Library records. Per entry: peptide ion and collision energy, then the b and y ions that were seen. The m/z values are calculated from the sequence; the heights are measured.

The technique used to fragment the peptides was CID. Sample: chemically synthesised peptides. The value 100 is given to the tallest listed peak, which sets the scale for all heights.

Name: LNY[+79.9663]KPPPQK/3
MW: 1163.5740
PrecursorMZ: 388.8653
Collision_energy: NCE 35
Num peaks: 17
147.113 2 y1
228.134 6 b2
235.142 1 y4++
275.171 1 y2
283.668 21 y5++
300.133 6 b4++
347.716 2 y6++
348.659 10 b5++
372.224 16 y3
397.186 2 b6++
445.712 1 b7++
469.277 75 y4
471.164 7 b3
509.742 7 b8++
526.252 100 y8++
566.330 28 y5
599.259 5 b4

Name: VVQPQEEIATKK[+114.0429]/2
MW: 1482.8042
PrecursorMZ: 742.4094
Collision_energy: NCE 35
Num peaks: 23
261.156 8 y1
327.203 21 b3
389.251 9 y2
490.298 12 y3
530.785 2 y8++
552.314 1 b5
561.336 21 y4
579.312 61 y9++
612.335 1 b11++
643.341 35 y10++
674.420 8 y5
681.357 5 b6
692.875 5 y11++
803.462 9 y6
810.399 4 b7
923.483 8 b8
932.505 7 y7
994.520 7 b9
1060.563 3 y8
1095.568 7 b10
1157.616 100 y9
1223.663 5 b11
1285.675 3 y10

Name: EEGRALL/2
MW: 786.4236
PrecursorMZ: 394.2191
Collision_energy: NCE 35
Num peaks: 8
132.102 100 y1
245.186 11 y2
259.092 4 b2
316.223 14 y3
328.672 7 b6++
472.324 7 y4
529.346 21 y5
656.336 7 b6

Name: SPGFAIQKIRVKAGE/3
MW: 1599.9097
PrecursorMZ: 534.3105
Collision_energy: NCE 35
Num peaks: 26
185.092 3 b2
205.082 1 y2
242.114 4 b3
276.119 3 y3
386.737 4 y7++
389.182 5 b4
404.214 2 y4
415.232 1 b8++
450.785 3 y8++
460.219 7 b5
503.282 3 y5
514.814 9 y9++
549.825 1 b10++
571.356 15 y10++
573.303 2 b6
599.359 2 b11++
606.875 35 y11++
659.383 2 y6
663.406 8 b12++
680.409 39 y12++
698.925 2 b13++
701.362 4 b7
708.920 100 y13++
727.436 22 b14++
757.446 6 y14++
772.468 2 y7

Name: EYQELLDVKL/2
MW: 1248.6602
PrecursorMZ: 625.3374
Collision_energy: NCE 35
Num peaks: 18
260.197 62 y2
293.113 3 b2
359.265 21 y3
421.172 4 b3
474.292 100 y4
479.284 13 y8++
550.214 30 b4
559.790 69 b9++
560.816 9 y9++
587.376 57 y5
663.298 13 b5
700.460 24 y6
776.383 39 b6
829.503 27 y7
891.409 14 b7
957.562 13 y8
990.478 62 b8
1118.573 9 b9

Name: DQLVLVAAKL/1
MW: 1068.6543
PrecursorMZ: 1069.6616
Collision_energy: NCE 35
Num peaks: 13
357.177 20 b3
402.271 10 y4
456.245 26 b4
501.340 15 y5
569.329 45 b5
614.424 17 y6
668.398 48 b6
713.492 6 y7
739.435 67 b7
810.472 100 b8
826.576 6 y8
938.567 13 b9
954.635 34 y9

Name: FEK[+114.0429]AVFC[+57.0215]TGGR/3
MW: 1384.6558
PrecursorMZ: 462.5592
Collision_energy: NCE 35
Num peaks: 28
175.119 3 y1
195.608 2 y4++
232.140 2 y2
260.132 1 b3++
275.624 21 y5++
277.118 14 b2
289.162 27 y3
295.650 1 b4++
345.184 18 b5++
349.158 65 y6++
390.210 60 y4
398.692 6 y7++
418.719 30 b6++
434.211 9 y8++
498.734 39 b7++
519.256 3 b3
549.258 18 b8++
550.240 100 y5
555.280 45 y9++
577.769 1 b9++
590.293 6 b4
606.279 2 b10++
619.801 6 y10++
689.362 35 b5
697.309 14 y6
796.377 1 y7
836.430 7 b6
996.461 1 b7

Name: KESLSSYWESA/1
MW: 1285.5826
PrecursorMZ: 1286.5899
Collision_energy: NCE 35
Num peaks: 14
458.261 2 b4
492.209 3 y4
545.293 5 b5
632.325 8 b6
655.272 2 y5
742.304 3 y6
795.388 37 b7
829.336 2 y7
942.420 3 y8
981.468 52 b8
1029.452 5 y9
1110.510 100 b9
1158.495 4 y10
1197.542 58 b10

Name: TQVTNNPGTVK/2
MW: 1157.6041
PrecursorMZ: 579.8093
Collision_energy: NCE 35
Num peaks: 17
230.114 42 b2
246.181 3 y2
329.182 19 b3
347.229 3 y3
430.230 5 b4
465.256 2 y9++
501.303 21 y5
529.285 3 y10++
544.273 4 b5
615.346 9 y6
658.315 8 b6
729.389 16 y7
812.390 2 b8
830.437 67 y8
913.437 2 b9
929.505 100 y9
1012.506 7 b10

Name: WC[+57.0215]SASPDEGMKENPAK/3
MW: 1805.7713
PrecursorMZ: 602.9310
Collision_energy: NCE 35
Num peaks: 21
315.203 1 y3
343.695 3 y6++
347.117 11 b2
429.246 2 y4
434.149 2 b3
437.726 4 y8++
502.247 17 y9++
505.186 2 b4
558.288 3 y5
559.761 3 y10++
592.218 75 b5
608.287 10 y11++
651.803 10 y12++
686.383 1 y6
687.322 17 y13++
730.838 100 y14++
746.795 1 b13++
804.298 4 b7
810.853 17 y15++
830.840 3 b15++
874.445 1 y8

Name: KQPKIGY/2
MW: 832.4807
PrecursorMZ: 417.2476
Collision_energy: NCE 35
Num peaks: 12
182.081 9 y1
239.103 27 y2
257.161 7 b2
326.711 7 b6++
352.187 3 y3
353.200 2 y6++
480.282 3 y4
482.309 2 b4
577.334 100 y5
595.393 5 b5
652.414 2 b6
705.393 14 y6

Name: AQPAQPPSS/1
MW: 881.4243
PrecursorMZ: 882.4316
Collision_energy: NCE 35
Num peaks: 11
290.135 3 y3
297.156 28 b3
368.193 3 b4
387.187 14 y4
496.251 10 b5
586.283 55 y6
593.304 100 b6
683.336 4 y7
690.357 5 b7
777.389 20 b8
811.394 1 y8